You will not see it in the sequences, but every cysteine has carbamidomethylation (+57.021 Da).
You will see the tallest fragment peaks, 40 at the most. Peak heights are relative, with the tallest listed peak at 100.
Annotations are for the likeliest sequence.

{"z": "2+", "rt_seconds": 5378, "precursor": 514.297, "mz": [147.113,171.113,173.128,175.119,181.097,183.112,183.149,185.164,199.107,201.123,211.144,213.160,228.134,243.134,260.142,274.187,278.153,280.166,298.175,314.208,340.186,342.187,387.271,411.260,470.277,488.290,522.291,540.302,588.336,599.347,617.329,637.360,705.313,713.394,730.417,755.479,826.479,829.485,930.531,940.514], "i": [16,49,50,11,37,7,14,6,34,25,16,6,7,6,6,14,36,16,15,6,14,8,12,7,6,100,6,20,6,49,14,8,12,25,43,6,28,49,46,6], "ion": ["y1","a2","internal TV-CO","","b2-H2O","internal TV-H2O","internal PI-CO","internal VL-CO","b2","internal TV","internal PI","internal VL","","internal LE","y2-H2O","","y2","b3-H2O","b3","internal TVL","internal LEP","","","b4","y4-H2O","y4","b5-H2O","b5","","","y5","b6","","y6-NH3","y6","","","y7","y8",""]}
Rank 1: PTVLEPIMK
Certainty: 99%
Mods: none; Formula: C47H82N10O13S; Calculated monoisotopic mass: 1026.5784 Da; Share of listed intensity explained: 81%; Neutral mass: 1026.579 Da

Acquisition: The sample: organism: Bdellovibrio bacteriovorus; material: cells; extract: whole cell extract; method: Q Exactive, HCD, 120 min gradient. The digest was prepared with trypsin. The experiment used HCD for fragmentation.